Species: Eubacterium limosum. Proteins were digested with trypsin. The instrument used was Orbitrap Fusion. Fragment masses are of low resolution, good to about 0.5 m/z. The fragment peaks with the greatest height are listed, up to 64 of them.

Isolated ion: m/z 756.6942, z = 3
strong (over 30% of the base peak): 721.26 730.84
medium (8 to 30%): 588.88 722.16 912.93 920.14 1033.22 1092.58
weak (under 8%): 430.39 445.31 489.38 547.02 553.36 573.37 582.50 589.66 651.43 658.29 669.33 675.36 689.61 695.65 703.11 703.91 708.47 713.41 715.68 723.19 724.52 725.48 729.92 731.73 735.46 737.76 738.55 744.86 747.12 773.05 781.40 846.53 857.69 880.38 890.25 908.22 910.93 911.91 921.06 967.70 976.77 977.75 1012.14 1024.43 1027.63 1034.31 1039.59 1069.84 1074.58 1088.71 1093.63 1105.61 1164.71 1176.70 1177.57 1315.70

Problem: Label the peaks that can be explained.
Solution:
ion	m/z
y4	430.39
y6	724.52
y9	1105.61
y10	1176.70
y10^2+	588.88
y12^2+	703.11
y15^2+	857.69
y16^2+	908.22
y17^2+	976.77
y18^2+	1012.14
b10	1092.58
b10^2+	547.02
b11^2+	582.50
b14^2+	773.05
b16^2+	920.14
b18^2+	1033.22
b10 isotope	1093.63

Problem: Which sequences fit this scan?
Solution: MNAHTATHLDAPFHFFPEGK - 0.99

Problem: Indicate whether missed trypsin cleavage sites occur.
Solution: Zero missed sites.